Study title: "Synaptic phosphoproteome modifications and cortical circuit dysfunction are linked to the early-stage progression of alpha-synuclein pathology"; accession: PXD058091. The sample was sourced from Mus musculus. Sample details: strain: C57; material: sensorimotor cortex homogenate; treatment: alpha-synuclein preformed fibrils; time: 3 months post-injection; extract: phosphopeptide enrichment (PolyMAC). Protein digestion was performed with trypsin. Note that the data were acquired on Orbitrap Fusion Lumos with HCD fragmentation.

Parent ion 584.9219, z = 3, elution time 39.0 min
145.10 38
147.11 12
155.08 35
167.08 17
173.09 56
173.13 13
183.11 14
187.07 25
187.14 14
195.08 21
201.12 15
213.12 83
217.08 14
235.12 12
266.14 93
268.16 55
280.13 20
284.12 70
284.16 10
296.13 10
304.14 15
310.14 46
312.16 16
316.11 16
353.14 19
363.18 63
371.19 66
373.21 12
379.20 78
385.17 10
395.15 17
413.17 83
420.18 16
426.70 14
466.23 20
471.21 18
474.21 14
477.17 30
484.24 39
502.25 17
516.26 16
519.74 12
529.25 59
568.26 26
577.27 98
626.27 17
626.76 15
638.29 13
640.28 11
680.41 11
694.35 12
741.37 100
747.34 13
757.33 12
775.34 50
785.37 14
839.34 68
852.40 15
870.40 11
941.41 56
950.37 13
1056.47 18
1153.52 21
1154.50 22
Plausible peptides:
1. ATLSEPGEEPQHPS[Phospho]PP | 0.99
Modifications: phosphorylation on S14
Elemental formula: C72H110N19O30P
Precursor mass error: +2.0 ppm
Share of listed intensity explained: 62%
Bonds covered: 7 of 15
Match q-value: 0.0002
Protein: Protein phosphatase 1 regulatory subunit 1B (Ppp1r1b, Q60829)
Residues: 179-194
Observed mass: 1751.744 Da
Residues the ladder does not order: A1-T2, L3-S4, P6-E8, P10-H12, P13-S14
Fragment ions:
741.37 → y7-H3PO4
577.27 → y11-H3PO4++
413.17 → internal EPGE
213.12 → y2
379.20 → y4-H3PO4
284.12 → internal EPG
839.34 → y7
371.19 → y7-H3PO4++
363.18 → internal PQH
173.09 → b2
268.16 → b3-H2O
484.24 → b5-H2O
145.10 → a2
155.08 → b2-H2O
477.17 → y4
187.07 → internal GE
1153.52 → y11-H3PO4
1056.47 → y10-H3PO4
502.25 → b5
316.11 → internal GEE
516.26 → y5-H3PO4
420.18 → y7++
201.12 → internal LS
785.37 → b8
217.08 → internal SE
183.11 → internal LS-H2O
173.13 → internal LS-CO
950.37 → y8-H2O
373.21 → b4
235.12 → internal HP
870.40 → y8-H3PO4